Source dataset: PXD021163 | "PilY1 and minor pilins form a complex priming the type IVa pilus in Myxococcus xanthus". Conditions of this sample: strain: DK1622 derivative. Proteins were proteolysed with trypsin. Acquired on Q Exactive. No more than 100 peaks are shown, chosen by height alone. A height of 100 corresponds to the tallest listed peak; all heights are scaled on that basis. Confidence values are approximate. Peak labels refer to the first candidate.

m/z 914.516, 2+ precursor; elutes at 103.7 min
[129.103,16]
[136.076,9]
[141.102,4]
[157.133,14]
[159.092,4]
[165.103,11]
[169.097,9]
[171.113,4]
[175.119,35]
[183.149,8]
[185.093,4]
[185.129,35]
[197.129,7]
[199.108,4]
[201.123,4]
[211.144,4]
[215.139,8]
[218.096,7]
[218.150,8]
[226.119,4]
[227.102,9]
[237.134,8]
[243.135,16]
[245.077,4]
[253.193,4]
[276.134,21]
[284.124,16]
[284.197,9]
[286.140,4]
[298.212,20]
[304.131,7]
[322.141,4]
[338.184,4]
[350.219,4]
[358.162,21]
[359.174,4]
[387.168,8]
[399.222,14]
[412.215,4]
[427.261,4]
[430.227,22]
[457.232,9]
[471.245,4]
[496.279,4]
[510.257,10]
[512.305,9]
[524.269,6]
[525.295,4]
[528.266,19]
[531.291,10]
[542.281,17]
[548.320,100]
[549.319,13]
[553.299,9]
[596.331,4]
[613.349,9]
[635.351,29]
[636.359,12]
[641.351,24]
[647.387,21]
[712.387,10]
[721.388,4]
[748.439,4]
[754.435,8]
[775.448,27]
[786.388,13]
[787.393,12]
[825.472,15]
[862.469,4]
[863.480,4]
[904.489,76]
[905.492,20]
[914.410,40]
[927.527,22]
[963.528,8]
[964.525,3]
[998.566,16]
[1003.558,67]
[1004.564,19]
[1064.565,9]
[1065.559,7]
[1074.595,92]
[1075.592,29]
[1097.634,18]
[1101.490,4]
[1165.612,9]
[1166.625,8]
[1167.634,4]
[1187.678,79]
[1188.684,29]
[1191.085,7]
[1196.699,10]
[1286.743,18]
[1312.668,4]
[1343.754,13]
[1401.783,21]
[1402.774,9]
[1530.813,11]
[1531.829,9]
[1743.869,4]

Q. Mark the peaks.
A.
y1	175.119
y2	338.184
y4	548.320
y5	647.387
y6	775.448
y7	904.489
y8	1003.558
y9	1074.595
y10	1187.678
y11	1286.743
y12	1401.783
y13	1530.813
b2	185.129
b3	298.212
b5	542.281
b6	641.351
b7	754.435
b8	825.472
y4-NH3	531.291
b5-H2O	524.269
a2	157.133
internal AV	171.113
internal PL-CO	183.149
internal VP	197.129
internal PL	211.144
internal LE-CO	215.139
internal LE	243.135
internal ED	245.077
internal VLA	284.197
internal LED	358.162
internal DVLA	399.222
internal LEDV	457.232
internal LLED	471.245
imm Y	136.076
y4 isotope	549.319
y7 isotope	905.492
y8 isotope	1004.564
y9 isotope	1075.592
y10 isotope	1188.684
y12 isotope	1402.774
y13 isotope	1531.829

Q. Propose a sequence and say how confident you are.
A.
1. ALLEDVLAVEQVPLYR, probability 99%

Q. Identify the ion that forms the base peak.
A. Ion y4 is the peak at m/z 548.320: the last 4 residues (PLYR), charge 1+.

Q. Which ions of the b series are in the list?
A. b2, b3, b5, b6, b7 and b8.

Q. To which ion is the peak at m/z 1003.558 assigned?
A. The annotation at m/z 1003.558 is y8, which stands for the last 8 residues (VEQVPLYR), charge 1+.

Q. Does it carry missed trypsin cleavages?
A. Count: 0.